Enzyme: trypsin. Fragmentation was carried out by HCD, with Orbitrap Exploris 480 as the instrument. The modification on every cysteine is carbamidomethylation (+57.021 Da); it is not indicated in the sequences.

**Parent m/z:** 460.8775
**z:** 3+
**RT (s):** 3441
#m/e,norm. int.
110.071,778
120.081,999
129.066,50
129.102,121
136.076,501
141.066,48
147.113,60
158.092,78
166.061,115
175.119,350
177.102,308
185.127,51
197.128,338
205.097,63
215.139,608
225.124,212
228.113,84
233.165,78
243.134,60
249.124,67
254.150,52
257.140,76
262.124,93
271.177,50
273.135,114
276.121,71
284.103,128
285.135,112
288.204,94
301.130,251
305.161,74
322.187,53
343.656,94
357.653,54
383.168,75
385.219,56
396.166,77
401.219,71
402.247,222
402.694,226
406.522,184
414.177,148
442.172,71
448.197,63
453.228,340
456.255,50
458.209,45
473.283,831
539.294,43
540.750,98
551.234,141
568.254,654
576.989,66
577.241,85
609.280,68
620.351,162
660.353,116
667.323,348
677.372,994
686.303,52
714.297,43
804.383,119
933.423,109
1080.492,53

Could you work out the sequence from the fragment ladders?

The precursor at m/z 460.8775, charge 3+, has a neutral mass of 1379.611 Da.

y-ion ladder, read starting at the C-terminus, from H2O plus a proton (19.018):
y1 175.119: +156.101 = R
y2 322.187: +147.068 = F
y3 453.228: +131.041 = M
y4 568.254: +115.026 = D
y5 667.323: +99.069 = V
y6 804.383: +137.060 = H
y7 933.423: +129.040 = E
y8 1080.492: +147.069 = F
Mass difference, last y ion to MH+: 300.13 = a gap, perhaps H + Y, or N + W

b series, N-terminal end first, starting from the mass of a proton (1.007):
b2 301.130: +300.123 = a gap, perhaps H + Y, or N + W
b3 448.197: +147.067 = F
b4 577.241: +129.044 = E
b5 714.297: +137.056 = H

From these steps alone: [300.123]FEHVDMFR.

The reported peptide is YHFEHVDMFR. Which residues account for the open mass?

300.123 = YH (calculated 300.122)
Peptide mass: 1379.608 Da (calculated).

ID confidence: near certain, 99%
Fragment matches: immonium F 120.081 | immonium H 110.071 | y4 568.254 | immonium Y 136.076 | y1 175.119 | y5 667.323 | y3 453.228 | b2 301.130 | y6^2 402.694 | y9^3 406.522 | internal HFE 414.177 | internal HFEH 551.234 | y6 804.383 | a2 273.135 | internal HF 285.135 | y7 933.423 | y8^2 540.750 | b4 577.241 | y1-NH3 158.092 | internal HFE-H2O 396.166 | internal HF-CO 257.140 | y2-NH3 305.161 | y4-NH3^2 276.121 | y9^2 609.280 | b3 448.197 | b5^2 357.653 | y2 322.187 | y8 1080.492 | a5 686.303 | y7-H2O^2 458.209 | b5 714.297